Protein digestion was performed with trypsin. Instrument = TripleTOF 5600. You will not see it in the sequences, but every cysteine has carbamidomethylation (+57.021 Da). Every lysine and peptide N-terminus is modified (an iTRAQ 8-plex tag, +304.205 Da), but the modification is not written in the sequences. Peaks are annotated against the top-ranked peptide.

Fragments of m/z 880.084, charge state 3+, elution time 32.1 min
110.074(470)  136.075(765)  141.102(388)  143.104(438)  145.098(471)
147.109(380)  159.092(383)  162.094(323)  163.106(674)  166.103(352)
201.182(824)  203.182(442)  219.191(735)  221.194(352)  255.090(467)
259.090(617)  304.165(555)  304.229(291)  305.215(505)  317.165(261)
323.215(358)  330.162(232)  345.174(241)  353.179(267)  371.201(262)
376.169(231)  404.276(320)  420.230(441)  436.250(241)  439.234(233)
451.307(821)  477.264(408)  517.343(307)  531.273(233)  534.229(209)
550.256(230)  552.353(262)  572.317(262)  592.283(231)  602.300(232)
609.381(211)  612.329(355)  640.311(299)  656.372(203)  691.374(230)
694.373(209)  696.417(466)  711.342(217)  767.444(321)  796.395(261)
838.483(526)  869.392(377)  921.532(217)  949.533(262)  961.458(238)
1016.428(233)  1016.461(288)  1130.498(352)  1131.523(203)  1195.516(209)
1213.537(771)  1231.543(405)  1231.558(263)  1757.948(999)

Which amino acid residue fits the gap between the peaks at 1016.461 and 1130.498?
For a gap of 114.037, the match is asparagine (N), with residue mass 114.043.

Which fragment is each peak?
609.381 → y3 +GTK
696.417 → y4 +S
767.444 → y5 +A
838.483 → y6 +A
477.264 → b2 +DG
869.392 → b5 +YND
1016.461 → b6 +F
1130.498 → b7 +N
1231.558 → b8 +T
949.533 → y7-NH3
1213.537 → b8-H2O
612.329 → a3
136.075 → Imm-Y

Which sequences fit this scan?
{"DGYNDFNTFYMQAASGTK": "high, 99%"}

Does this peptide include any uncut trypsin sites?
No.

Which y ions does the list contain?
y3, y4, y5 and y6.

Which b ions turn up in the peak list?
b2, b5, b6, b7 and b8.